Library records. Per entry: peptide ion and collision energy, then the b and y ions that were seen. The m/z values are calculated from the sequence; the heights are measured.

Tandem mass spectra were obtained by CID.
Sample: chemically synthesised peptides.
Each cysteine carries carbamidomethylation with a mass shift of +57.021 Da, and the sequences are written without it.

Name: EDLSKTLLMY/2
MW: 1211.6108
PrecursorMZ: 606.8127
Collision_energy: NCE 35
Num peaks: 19
182.08 426 y1
245.08 231 b2
313.12 999 y2
358.16 73 b3
426.21 256 y3
445.19 73 b4
450.76 61 b8^2
484.78 85 y8^2
516.28 548 b9^2
539.29 61 y4
573.29 73 b5
640.34 110 y5
674.34 134 b6
768.43 195 y6
787.42 231 b7
855.46 402 y7
900.50 719 b8
968.55 183 y8
1031.54 804 b9

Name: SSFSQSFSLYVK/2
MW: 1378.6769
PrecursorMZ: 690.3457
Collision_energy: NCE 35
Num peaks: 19
246.18 109 y2
322.14 54 b3
409.17 543 b4
522.33 206 y4
529.78 22 y9^2
537.23 206 b5
603.31 999 y10^2
609.36 434 y5
624.26 109 b6
646.83 43 y11^2
756.43 423 y6
771.33 87 b7
843.46 945 y7
858.36 54 b8
971.45 500 b9
1058.55 619 y9
1134.51 152 b10
1205.62 109 y10
1233.58 217 b11

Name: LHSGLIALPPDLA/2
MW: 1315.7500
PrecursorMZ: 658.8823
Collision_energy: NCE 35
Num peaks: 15
415.22 20 y4
508.29 20 b5
512.27 969 y5
557.82 160 b11^2
602.34 40 y12^2
614.36 190 b12^2
621.37 50 b6
625.36 60 y6
692.41 70 b7
696.39 20 y7
805.49 999 b8
809.48 10 y8
902.55 20 b9
999.60 10 b10
1114.63 20 b11

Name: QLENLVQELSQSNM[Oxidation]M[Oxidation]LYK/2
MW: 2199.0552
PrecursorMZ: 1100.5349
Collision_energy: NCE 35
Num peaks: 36
371.19 51 b3
423.26 63 y3
485.24 63 b4
567.25 25 y9^2
570.30 89 y4
598.32 63 b5
688.32 25 y11^2
697.39 114 b6
717.33 76 y5
752.34 25 y12^2
801.88 25 y13^2
825.45 114 b7
831.37 392 y6
858.42 76 y14^2
915.44 38 y15^2
918.41 759 y7
954.49 240 b8
979.96 76 y16^2
1036.51 759 y17^2
1046.46 531 y8
1067.57 430 b9
1133.50 999 y9
1154.61 101 b10
1246.58 493 y10
1282.66 164 b11
1369.70 63 b12
1375.62 329 y11
1483.74 51 b13
1503.68 670 y12
1602.75 177 y13
1630.77 25 b14
1715.83 51 y14
1777.81 25 b15
1829.88 51 y15
1890.89 51 b16
1958.92 13 y16

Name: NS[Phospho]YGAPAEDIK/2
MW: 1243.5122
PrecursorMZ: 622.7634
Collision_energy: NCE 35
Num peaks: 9
260.20 10 y2
375.22 20 y3
565.74 40 y10^2
573.17 999 b5
575.30 20 y5
672.36 100 y6
743.39 10 y7
800.41 50 y8
963.48 10 y9

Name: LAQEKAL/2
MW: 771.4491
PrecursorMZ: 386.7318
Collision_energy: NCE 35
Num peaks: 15
132.10 80 y1
185.13 470 b2
203.14 40 y2
285.67 230 b5^2
294.67 480 y5^2
313.19 120 b3
321.18 30 b6^2
330.19 80 y6^2
331.23 60 y3
442.23 70 b4
460.28 310 y4
570.32 150 b5
588.34 999 y5
641.36 230 b6
659.37 210 y6

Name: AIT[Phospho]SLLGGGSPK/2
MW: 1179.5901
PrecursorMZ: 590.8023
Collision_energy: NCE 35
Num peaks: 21
185.13 40 b2
244.17 130 y2
331.20 180 y3
366.14 110 b3
388.22 60 y4
445.24 200 y5
453.17 70 b4
498.74 20 y10^2
502.26 999 y6
555.28 30 y11^2
566.26 180 b5
615.35 819 y7
679.34 160 b6
728.43 190 y8
736.36 50 b7
793.39 20 b8
815.46 200 y9
850.41 70 b9
937.44 100 b10
996.48 300 y10
1034.49 10 b11

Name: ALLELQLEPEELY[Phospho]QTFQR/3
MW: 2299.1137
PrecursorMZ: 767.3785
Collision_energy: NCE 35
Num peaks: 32
276.15 20 y4^2
298.21 10 b3
303.18 70 y2
340.18 30 y5^2
427.26 80 b4
450.25 190 y3
461.69 20 y6^2
518.24 110 y7^2
540.34 130 b5
551.29 150 y4
582.76 110 y8^2
647.28 50 y9^2
668.40 210 b6
679.35 999 y5
695.81 839 y10^2
760.33 10 y11^2
781.48 270 b7
816.87 240 y12^2
880.90 250 y13^2
910.52 679 b8
922.38 250 y6
937.44 280 y14^2
1001.96 120 y15^2
1007.58 180 b9
1035.47 120 y7
1058.50 150 y16^2
1136.62 80 b10
1164.51 30 y8
1265.66 120 b11
1378.75 40 b12
1390.60 20 y10
1621.78 30 b13

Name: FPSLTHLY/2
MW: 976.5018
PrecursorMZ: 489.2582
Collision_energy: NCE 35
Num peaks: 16
182.08 100 y1
245.13 230 b2
295.17 110 y2
332.16 30 b3
342.18 90 b6^2
367.20 20 y6^2
398.72 280 b7^2
415.72 999 y7^2
432.22 40 y3
445.24 40 b4
533.27 110 y4
646.36 50 y5
683.35 280 b6
733.39 490 y6
796.44 110 b7
830.44 110 y7

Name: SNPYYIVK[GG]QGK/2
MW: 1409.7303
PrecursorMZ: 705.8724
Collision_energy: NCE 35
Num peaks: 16
299.14 10 b3
332.19 30 y3
462.20 20 b4
574.33 120 y4
605.33 999 y9^2
625.26 30 b5
673.40 150 y5
738.35 40 b6
786.48 120 y6
837.41 40 b7
949.55 110 y7
1079.55 30 b8
1112.61 20 y8
1207.61 10 b9
1209.66 50 y9
1264.63 20 b10

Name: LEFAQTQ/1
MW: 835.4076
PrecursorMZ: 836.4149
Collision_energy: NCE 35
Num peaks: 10
243.13 10 b2
248.12 20 y2
376.18 180 y3
390.20 110 b3
447.22 90 y4
461.24 160 b4
589.30 799 b5
594.29 509 y5
690.35 999 b6
723.33 40 y6

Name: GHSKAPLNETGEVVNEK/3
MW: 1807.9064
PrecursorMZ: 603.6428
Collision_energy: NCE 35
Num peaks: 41
195.09 170 b2
241.13 10 b5^2
245.14 10 y4^2
276.16 40 y2
282.12 50 b3
346.20 60 b7^2
359.19 30 y6^2
387.70 40 y7^2
390.20 410 y3
403.22 380 b8^2
410.21 30 b4
438.23 310 y8^2
467.74 559 b9^2
481.25 50 b5
489.27 579 y4
502.75 60 y9^2
518.26 819 b10^2
546.78 440 b11^2
559.77 160 y10^2
578.30 90 b6
588.34 539 y5
611.30 100 b12^2
616.31 10 y11^2
660.83 300 b13^2
664.84 30 y12^2
691.39 40 b7
700.36 40 y13^2
710.36 390 b14^2
717.38 400 y6
764.40 160 y14^2
767.39 80 b15^2
774.40 999 y7
805.43 300 b8
807.92 350 y15^2
831.91 130 b16^2
875.45 789 y8
876.45 360 y16^2
934.47 220 b9
1004.49 330 y9
1035.52 20 b10
1118.53 10 y10

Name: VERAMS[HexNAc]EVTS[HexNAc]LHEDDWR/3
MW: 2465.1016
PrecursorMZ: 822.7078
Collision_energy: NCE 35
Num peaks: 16
361.20 999 y2
429.18 30 y6^2
476.23 30 y3
485.72 10 y7^2
591.25 30 y4
681.30 40 y9^2
720.29 100 y5
730.84 20 y10^2
748.84 80 b10^2
795.36 10 y11^2
805.38 30 b11^2
857.35 120 y6
940.41 10 y12^2
995.95 40 b14^2
1006.45 10 b7
1053.46 919 b15^2

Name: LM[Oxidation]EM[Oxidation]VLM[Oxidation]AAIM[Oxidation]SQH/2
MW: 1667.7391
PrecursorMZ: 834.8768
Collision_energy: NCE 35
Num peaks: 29
261.13 10 b2
284.14 20 y2
371.17 240 y3
387.18 60 y7^2
390.17 130 b3
517.24 40 y9^2
518.20 799 y4
537.20 90 b4
566.78 30 y10^2
631.29 569 y5
636.27 999 b5
640.30 60 y11^2
702.32 609 y6
704.82 200 y12^2
749.36 280 b6
773.36 719 y7
778.33 150 y13^2
896.39 210 b7
920.40 649 y8
967.43 320 b8
1033.48 659 y9
1038.47 460 b9
1132.55 170 y10
1151.55 549 b10
1279.58 80 y11
1298.59 280 b11
1385.62 20 b12
1408.63 160 y12
1513.68 50 b13